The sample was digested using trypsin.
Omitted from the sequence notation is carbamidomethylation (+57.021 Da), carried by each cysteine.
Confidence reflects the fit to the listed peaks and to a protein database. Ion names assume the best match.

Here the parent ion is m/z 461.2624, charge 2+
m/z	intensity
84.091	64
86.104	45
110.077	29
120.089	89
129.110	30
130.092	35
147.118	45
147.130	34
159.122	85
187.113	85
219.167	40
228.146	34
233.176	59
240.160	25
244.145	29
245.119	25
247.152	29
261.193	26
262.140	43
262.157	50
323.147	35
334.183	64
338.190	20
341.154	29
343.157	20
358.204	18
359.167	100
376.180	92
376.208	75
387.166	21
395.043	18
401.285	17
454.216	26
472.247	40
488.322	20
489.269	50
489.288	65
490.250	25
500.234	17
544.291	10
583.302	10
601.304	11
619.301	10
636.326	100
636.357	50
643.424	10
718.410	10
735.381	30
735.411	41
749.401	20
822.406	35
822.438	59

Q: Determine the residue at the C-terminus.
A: Residue: lysine (K).

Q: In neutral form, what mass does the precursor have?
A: 920.510 Da, calculated as (m/z − 1.00728) × 2.

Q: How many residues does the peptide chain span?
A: Residues: 8.

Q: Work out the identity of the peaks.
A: y2 = 262.14, y3 = 376.18, y4 = 489.27, y5 = 636.33, y6 = 735.41, y7 = 822.44, y4-17 = 472.25, y5-17 = 619.30

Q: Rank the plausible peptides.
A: {"VSVFLNDK": 0.99}

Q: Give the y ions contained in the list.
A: y2, y3, y4, y5, y6 and y7.